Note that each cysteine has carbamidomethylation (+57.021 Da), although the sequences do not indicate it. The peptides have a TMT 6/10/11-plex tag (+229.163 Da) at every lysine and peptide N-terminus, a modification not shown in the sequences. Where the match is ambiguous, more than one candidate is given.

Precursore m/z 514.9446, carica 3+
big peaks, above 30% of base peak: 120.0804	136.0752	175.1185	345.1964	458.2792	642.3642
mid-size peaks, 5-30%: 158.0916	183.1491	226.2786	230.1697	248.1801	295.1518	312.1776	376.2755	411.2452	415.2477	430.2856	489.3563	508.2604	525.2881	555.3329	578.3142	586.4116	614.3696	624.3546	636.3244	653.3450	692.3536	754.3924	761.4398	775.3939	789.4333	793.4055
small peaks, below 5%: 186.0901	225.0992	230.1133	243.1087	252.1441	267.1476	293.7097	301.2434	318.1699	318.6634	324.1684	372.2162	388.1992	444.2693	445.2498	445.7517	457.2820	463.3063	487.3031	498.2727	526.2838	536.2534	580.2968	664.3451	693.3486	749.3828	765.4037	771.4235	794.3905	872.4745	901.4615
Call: DLPSFTQNVHR
Confidence: 0.99
Other contenders: -
PTMs: only the fixed ones
Calculated monoisotopic mass: 1541.8153 Da
Share of listed intensity explained: 65%
Cleavages seen: 10 of 10
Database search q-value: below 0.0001
Taxon: Homo sapiens
Measured neutral mass: 1541.812 Da
Stretches of unproven order: none
Peaks accounted for: 175.1185: y1 | 312.1776: y2 | 411.2452: y3 | 525.2881: y4 | 653.3450: y5 | 754.3924: y6 | 901.4615: y7 | 345.1964: b1 | 458.2792: b2 | 555.3329: b3 | 642.3642: b4 | 789.4333: b5 | 158.0916: y1-NH3 | 295.1518: y2-NH3 | 508.2604: y4-NH3 | 636.3244: y5-NH3 | 318.6634: y5-NH3++ | 624.3546: b4-H2O | 771.4235: b5-H2O | 872.4745: b6-H2O | 430.2856: a2 | 614.3696: a4 | 761.4398: a5 | 230.1133: int(TQ) | 243.1087: int(QN) | 120.0804: Imm-F | 230.1697: tag ion

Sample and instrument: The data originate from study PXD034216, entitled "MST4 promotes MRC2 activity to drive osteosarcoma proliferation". Sample source (organism): Homo sapiens. The proteins had been digested by trypsin. The peptide ions were fragmented by HCD; the mass spectrometer was Orbitrap Fusion.